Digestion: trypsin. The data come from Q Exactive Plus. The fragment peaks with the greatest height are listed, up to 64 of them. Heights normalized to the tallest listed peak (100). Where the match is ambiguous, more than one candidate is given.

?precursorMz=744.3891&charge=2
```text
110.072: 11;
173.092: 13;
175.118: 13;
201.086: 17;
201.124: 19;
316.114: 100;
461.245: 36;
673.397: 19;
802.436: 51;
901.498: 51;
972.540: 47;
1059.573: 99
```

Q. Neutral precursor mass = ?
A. Applying (m/z − 1.00728) × 2 yields 1486.764 Da.

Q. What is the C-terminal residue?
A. Arginine, R.

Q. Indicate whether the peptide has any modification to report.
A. No, there is none to report.

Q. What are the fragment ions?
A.
mz,ion
175.12,y(1) +R
461.25,y(5)
673.40,y(7) +VI
802.44,y(8) +E
901.50,y(9) +V
972.54,y(10) +A
1059.57,y(11) +S
201.09,b(2) +AE
316.11,b(3) +D
173.09,a(2)
201.12,int(IS)

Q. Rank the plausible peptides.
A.
1) AEDISAVEVIGGATR - almost certain, 99%

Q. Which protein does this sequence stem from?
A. Heat shock protein 105 kDa (XELAEV_18016180mg, A0A974DJD1), residues 332 to 346 (not unique: other genes encoding it, 1).

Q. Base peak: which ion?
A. mz=316.114; ion=b(3); description=the first 3 residues (AED), charge 1+